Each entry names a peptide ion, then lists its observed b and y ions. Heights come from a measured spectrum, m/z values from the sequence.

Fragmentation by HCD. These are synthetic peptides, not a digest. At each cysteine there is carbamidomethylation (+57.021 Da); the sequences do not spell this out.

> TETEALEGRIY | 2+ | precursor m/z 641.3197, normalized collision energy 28
182.081 14 y1
231.098 100 b2
295.165 6 y2
332.145 20 b3
375.711 2 y6(2+)
451.266 4 y3
461.188 9 b4
494.241 14 b9(2+)
508.288 55 y4
526.275 7 y9(2+)
532.225 12 b5
550.783 2 b10(2+)
637.330 78 y5
645.309 5 b6
750.414 75 y6
774.352 2 b7
821.452 97 y7
950.494 42 y8
987.474 13 b9
1051.542 97 y9
1100.558 6 b10
1180.584 2 y10

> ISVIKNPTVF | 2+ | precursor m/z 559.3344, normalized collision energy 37
166.086 100 y1
201.123 91 b2
265.155 38 y2
300.192 37 b3
366.202 3 y3
376.737 2 b7(2+)
409.742 3 y7(2+)
413.276 17 b4
463.255 36 y4
577.298 7 y5
655.414 36 b6
705.393 21 y6
752.466 6 b7
818.477 11 y7
853.514 7 b8
917.545 3 y8
952.583 2 b9
1004.578 3 y9

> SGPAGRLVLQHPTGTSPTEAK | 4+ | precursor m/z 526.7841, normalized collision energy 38
145.061 63 b2
147.113 85 y1
218.150 94 y2
242.114 19 b3
273.150 23 y5(2+)
313.151 5 b4
347.193 20 y3
448.240 24 y4
494.751 50 y10(2+)
526.273 42 b6
545.293 100 y5
563.280 11 y11(2+)
607.344 11 b12(2+)
621.674 23 y18(3+)
632.325 30 y6
654.025 5 y19(3+)
683.852 5 y13(2+)
686.378 5 b14(2+)
733.373 16 y7
736.902 7 b15(2+)
789.928 4 y15(2+)
790.394 80 y8
891.442 84 y9
979.568 13 b10
988.495 88 y10
1116.627 6 b11

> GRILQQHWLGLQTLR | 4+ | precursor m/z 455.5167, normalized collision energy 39
175.119 85 y1
195.129 1 y3(2+)
214.130 14 b2
284.682 6 b5(2+)
288.203 34 y2
327.214 16 b3
348.711 3 b6(2+)
389.251 100 y3
417.241 76 b7(2+)
440.298 15 b4
510.280 45 b8(2+)
511.288 6 b13(3+)
517.309 49 y4
566.822 16 b9(2+)
568.357 24 b5
595.333 53 b10(2+)
630.393 1 y5
651.875 1 b11(2+)
687.415 2 y6
696.415 79 b6
833.474 87 b7

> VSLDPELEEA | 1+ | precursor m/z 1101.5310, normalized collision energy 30
187.108 15 b2
219.098 6 y2
300.192 3 b3
348.140 4 y3
415.219 38 b4
461.224 11 y4
512.271 4 b5
641.314 32 b6
687.320 100 y6
754.398 32 b7
802.346 5 y7
883.441 21 b8
1012.483 11 b9

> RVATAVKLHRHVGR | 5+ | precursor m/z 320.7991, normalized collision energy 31
175.119 100 y1
232.140 11 y2
234.638 7 y4(2+)
254.481 3 y6(3+)
256.177 79 b2
292.175 3 y7(3+)
312.688 11 y5(2+)
327.214 48 b3
331.209 11 y3
334.874 15 y8(3+)
367.897 9 y9(3+)
381.218 46 y6(2+)
391.576 7 y10(3+)
425.258 8 y11(3+)
428.262 5 b4
437.760 93 y7(2+)
468.268 35 y4
501.807 93 y8(2+)
551.341 34 y9(2+)
586.860 14 y10(2+)

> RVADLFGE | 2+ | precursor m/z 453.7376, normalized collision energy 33
148.060 46 y1
205.082 60 y2
256.177 1 b2
327.214 4 b3
352.150 4 y3
442.241 100 b4
555.325 96 b5
702.393 51 b6
759.415 22 b7

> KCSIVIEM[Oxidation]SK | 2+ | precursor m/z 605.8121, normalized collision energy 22
147.113 5 y1
234.145 7 y2
289.133 24 b2
376.165 5 b3
381.180 14 y3
489.249 15 b4
510.223 18 y4
532.759 3 b9(2+)
541.765 29 y9(2+)
588.317 21 b5
623.307 23 y5
701.401 15 b6
722.375 26 y6
830.444 7 b7
835.459 9 y7
922.491 42 y8
977.479 5 b8
1064.511 5 b9
1082.522 100 y9